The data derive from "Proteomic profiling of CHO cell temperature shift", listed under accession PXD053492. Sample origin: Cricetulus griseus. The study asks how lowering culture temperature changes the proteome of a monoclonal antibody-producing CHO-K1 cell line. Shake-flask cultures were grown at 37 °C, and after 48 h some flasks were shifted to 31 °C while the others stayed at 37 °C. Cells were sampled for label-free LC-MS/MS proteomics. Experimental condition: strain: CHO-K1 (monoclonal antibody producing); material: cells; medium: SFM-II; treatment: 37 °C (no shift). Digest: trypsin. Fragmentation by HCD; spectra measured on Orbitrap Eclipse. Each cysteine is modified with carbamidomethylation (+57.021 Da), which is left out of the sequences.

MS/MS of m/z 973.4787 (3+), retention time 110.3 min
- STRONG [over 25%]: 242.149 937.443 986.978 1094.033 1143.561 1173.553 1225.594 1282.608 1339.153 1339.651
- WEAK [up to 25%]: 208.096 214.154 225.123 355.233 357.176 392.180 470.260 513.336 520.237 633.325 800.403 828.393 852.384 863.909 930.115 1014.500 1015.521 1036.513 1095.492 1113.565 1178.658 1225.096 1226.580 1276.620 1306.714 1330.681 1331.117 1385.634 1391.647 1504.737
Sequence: LQLDYVDVVFANRPDPNTPMEETVR, near certain
Modifications: none
Molecular formula: C128H200N34O42S
Calculated mass: 2917.4280 Da
Error: -4.7 ppm
Matched intensity: 85%
Bonds covered: 13 of 24
Neutral mass: 2917.414 Da
Fragment matches:
a2 214.15
b2-NH3 225.12
b2 242.15
b3 355.23
int QLD 357.18
int LDY 392.18
b4 470.26
int QLDY 520.24
b5 633.33
y14++ 828.39
y15++ 863.91
y16++ 937.44
y17++ 986.98
y18++ 1036.51
y19++ 1094.03
b20++ 1143.56
y10 1173.55
y21++ 1225.10
y21++ isotope 1225.59
y22++ 1282.61
y23++ 1339.15
y23++ isotope 1339.65
y12 1385.63